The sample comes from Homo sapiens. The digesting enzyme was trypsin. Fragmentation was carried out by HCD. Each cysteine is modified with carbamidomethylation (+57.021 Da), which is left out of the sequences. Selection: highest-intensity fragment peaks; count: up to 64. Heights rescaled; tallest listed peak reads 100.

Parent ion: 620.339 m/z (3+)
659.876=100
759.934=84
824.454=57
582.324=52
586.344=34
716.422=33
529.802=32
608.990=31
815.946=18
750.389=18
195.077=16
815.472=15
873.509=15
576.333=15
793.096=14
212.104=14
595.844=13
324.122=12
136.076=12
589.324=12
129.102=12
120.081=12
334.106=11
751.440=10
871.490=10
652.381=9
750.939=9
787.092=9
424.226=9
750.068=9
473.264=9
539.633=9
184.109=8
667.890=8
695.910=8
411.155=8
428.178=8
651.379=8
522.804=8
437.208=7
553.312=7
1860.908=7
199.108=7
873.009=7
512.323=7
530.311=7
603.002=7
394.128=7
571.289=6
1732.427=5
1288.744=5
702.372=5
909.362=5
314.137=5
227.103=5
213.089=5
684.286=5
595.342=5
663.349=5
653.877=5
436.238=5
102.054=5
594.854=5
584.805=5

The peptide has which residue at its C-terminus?
Lysine, i.e. K.

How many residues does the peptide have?
The peptide is 15 residues long.

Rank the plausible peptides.
1) NPESLFLLEEVRERK: 99%

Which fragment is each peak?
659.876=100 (y10++)
759.934=84 (y12++)
824.454=57 (y13++)
582.324=52 (y14+++)
586.344=34 (y9++)
716.422=33 (y11++)
529.802=32 (y8++)
608.990=31 (?)
815.946=18 (y13-NH3++)
750.389=18 (?)
195.077=16 (b2-NH3)
815.472=15 (?)
873.509=15 (?)
576.333=15 (?)
793.096=14 (?)
212.104=14 (b2)
595.844=13 (?)
324.122=12 (b3-NH3)
136.076=12 (?)
589.324=12 (?)
129.102=12 (y1-H2O)
120.081=12 (immonium F)
334.106=11 (?)
751.440=10 (y12-H2O++ isotope)
871.490=10 (?)
652.381=9 (?)
750.939=9 (y12-H2O++)
787.092=9 (?)
424.226=9 (?)
750.068=9 (?)
473.264=9 (y7++)
539.633=9 (?)
184.109=8 (a2)
667.890=8 (?)
695.910=8 (?)
411.155=8 (b4-NH3)
428.178=8 (b4)
651.379=8 (?)
522.804=8 (?)
437.208=7 (?)
553.312=7 (?)
1860.908=7 (?)
199.108=7 (internal PE-CO)
873.009=7 (?)
512.323=7 (?)
530.311=7 (?)
603.002=7 (?)
394.128=7 (?)
571.289=6 (?)
1732.427=5 (?)
1288.744=5 (?)
702.372=5 (?)
909.362=5 (?)
314.137=5 (internal PES)
227.103=5 (internal PE)
213.089=5 (?)
684.286=5 (?)
595.342=5 (?)
663.349=5 (?)
653.877=5 (?)
436.238=5 (?)
102.054=5 (immonium E)
594.854=5 (?)
584.805=5 (?)